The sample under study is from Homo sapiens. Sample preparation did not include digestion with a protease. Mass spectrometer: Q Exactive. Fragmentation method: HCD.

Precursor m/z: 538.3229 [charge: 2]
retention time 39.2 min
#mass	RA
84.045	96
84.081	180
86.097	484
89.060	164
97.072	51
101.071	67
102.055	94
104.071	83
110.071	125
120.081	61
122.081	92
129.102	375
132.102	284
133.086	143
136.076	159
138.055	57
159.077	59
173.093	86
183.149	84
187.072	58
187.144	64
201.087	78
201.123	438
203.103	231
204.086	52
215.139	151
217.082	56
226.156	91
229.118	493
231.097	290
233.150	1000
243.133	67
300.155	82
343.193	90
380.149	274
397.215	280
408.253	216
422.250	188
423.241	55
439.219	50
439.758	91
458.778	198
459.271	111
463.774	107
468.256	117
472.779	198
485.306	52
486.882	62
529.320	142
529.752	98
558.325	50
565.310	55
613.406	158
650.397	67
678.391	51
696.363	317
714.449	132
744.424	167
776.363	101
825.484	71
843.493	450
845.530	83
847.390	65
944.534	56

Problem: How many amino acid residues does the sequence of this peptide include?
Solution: Residue count: 10.

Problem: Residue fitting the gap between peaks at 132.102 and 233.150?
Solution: The residue mass of threonine (T) is 101.048, which matches the gap of 101.048.

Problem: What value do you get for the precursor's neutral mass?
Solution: M = (m/z − 1.00728) × 2 = 1074.631 Da.

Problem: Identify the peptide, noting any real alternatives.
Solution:
1) TEKKASVVTL (prob. 0.99)

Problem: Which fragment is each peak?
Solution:
| m/z | ion |
|---|---|
| 233.150 | y2 |
| 86.097 | imm(L/I) |
| 843.493 | b8 |
| 231.097 | b2 |
| 132.102 | y1 |
| 203.103 | a2 |
| 472.779 | b9(2+) |
| 422.250 | b8(2+) |
| 84.081 | imm(K-NH3) |
| 744.424 | b7 |
| 215.139 | y2-H2O |
| 529.320 | parent-H2O(2+) |
| 84.045 | imm(E-H2O) |
| 102.055 | imm(E) |
| 825.484 | b8-H2O |
| 944.534 | b9 |
| 558.325 | b5 |

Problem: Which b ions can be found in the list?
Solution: b2, b5, b7, b8 and b9.

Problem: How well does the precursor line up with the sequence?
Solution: The m/z calculates to 538.3215, so the error is +2.6 ppm.

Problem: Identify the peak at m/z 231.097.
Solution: m/z 231.097 represents b2, namely the first 2 residues (TE), charge 1+.

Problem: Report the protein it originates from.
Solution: Cytoplasmic dynein 1 heavy chain 1 (DYNC1H1, Q14204), residues 4598 to 4607.